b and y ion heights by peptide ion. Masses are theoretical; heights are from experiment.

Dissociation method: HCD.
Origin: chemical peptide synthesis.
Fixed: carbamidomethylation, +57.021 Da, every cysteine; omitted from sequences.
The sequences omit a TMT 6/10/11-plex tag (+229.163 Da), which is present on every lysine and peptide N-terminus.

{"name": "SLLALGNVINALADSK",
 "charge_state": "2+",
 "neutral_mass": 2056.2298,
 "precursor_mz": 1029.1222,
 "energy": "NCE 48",
 "m_z": [317.202,376.276,430.286,463.308,543.370,578.335,614.407,649.372,727.492,762.456,784.513,833.493,898.556,947.536,997.624],
 "intensity": [100,13,85,36,60,5,39,5,9,2,8,2,11,1,3],
 "assignment": ["b1+","y1+","b2+","y2+","b3+","y3+","b4+","y4+","b5+","y5+","b6+","y6+","b7+","y7+","b8+"]}

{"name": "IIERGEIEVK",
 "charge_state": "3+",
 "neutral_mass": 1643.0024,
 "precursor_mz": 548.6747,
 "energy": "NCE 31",
 "m_z": [343.254,359.239,371.245,376.276,399.755,456.338,464.277,475.344,520.819,530.322,585.340,594.843,604.387,634.874,651.385,717.471,846.513,903.535],
 "intensity": [30,6,76,91,9,15,97,100,15,55,67,6,85,18,52,45,3,27],
 "assignment": ["b1+","y4++","b4++","y1+","b5++","b2+","b6++","y2+","b7++","y7++","b8++","y8++","y3+","b9++","y9++","y4+","y5+","y6+"]}

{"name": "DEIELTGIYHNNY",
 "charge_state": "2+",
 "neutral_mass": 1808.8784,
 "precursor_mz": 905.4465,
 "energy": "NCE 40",
 "m_z": [182.081,296.124,345.197,410.167,474.240,547.226,587.324,700.867,710.289,716.366,757.888,829.450,930.498,987.520,1100.604,1263.667],
 "intensity": [3,2,45,2,76,10,45,2,1,100,2,37,21,67,22,7],
 "assignment": ["y1+","y2+","b1+","y3+","b2+","y4+","b3+","b10++","y5+","b4+","b11++","b5+","b6+","b7+","b8+","b9+"]}

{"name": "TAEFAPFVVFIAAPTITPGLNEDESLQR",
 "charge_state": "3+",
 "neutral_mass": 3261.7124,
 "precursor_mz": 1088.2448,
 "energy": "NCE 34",
 "m_z": [175.119,303.178,331.218,503.294,531.298,629.307,632.336,678.366,679.831,747.363,749.403,876.406,990.449,993.524,1092.593,1103.533,1160.554,1191.661,1257.607,1338.729,1358.655,1451.814,1471.739,1522.851,1593.888,1669.839,1740.876,1811.913],
 "intensity": [5,4,1,13,9,16,22,16,3,8,100,1,8,57,48,3,6,34,65,16,22,5,3,6,4,53,8,6],
 "assignment": ["y1+","y2+","b1+","y4+","b3+","y11++","y5+","b4+","y12++","y6+","b5+","y7+","y8+","b7+","b8+","y9+","y10+","b9+","y11+","b10+","y12+","b11+","y13+","b12+","b13+","y15+","y16+","y17+"]}

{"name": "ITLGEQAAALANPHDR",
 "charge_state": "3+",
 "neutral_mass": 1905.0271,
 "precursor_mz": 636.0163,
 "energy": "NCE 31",
 "m_z": [175.119,262.632,290.146,319.654,343.254,355.172,411.714,427.205,444.302,447.233,482.752,518.270,524.258,557.386,614.407,638.300,709.338,743.450,822.422,866.465,871.509,893.459,942.546,964.496,1013.583,1035.533,1084.620,1197.704],
 "intensity": [20,11,7,7,7,9,13,5,13,9,9,2,73,51,53,58,100,71,71,2,42,87,27,60,20,25,29,4],
 "assignment": ["y1+","y4++","y2+","y5++","b1+","y6++","y7++","y3+","b2+","y8++","y9++","y10++","y4+","b3+","b4+","y5+","y6+","b5+","y7+","b15++","b6+","y8+","b7+","y9+","b8+","y10+","b9+","b10+"]}

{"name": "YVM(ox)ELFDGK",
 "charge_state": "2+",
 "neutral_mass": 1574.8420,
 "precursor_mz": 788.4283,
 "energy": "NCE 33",
 "m_z": [376.276,393.234,433.297,492.302,548.324,639.337,695.393,768.380,808.477,881.464,937.519,1028.532,1084.555,1143.559,1183.623],
 "intensity": [9,42,100,31,16,4,18,8,15,7,7,2,4,18,5],
 "assignment": ["y1+","b1+","y2+","b2+","y3+","b3+","y4+","b4+","y5+","b5+","y6+","b6+","y7+","b7+","y8+"]}